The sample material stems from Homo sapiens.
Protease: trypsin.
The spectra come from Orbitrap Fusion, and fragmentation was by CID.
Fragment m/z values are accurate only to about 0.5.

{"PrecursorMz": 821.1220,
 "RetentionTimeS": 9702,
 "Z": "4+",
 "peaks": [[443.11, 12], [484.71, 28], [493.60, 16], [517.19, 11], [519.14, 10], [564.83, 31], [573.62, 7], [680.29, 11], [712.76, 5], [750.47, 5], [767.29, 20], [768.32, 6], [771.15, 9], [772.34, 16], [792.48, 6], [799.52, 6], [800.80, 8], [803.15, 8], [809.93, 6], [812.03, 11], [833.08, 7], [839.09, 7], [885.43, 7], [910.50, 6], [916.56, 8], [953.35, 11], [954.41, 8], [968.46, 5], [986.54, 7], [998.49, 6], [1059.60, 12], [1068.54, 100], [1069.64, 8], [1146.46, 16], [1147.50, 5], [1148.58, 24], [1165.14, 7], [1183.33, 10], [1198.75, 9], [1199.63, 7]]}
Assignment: (+229.16)-AASPSELTC(+57.02)PPGWEWEDDAWSYDINR
Probability correct: 0.90
Chemical formula: C143[13C]4H206N35[15N]O48S | Calculated mass: 3280.4610 Da | Error: -0.7 ppm | Intensity explained: 62% | Cleavages seen: 9 of 25 | Observed mass: 3280.459 Da
Fragment annotation:
  517.19 y4
  564.83 b9-H2O²⁺
  680.29 y5
  767.29 y6
  768.32 y6 iso1
  772.34 b6
  792.48 b13²⁺
  885.43 b7
  953.35 y7
  954.41 y7 iso1
  968.46 b8-H2O
  986.54 b8
  1059.60 y17-H2O²⁺
  1068.54 y17²⁺
  1146.46 b9
  1147.50 b9 iso1
  1148.58 y18²⁺
  1165.14 b19²⁺
  1198.75 y19²⁺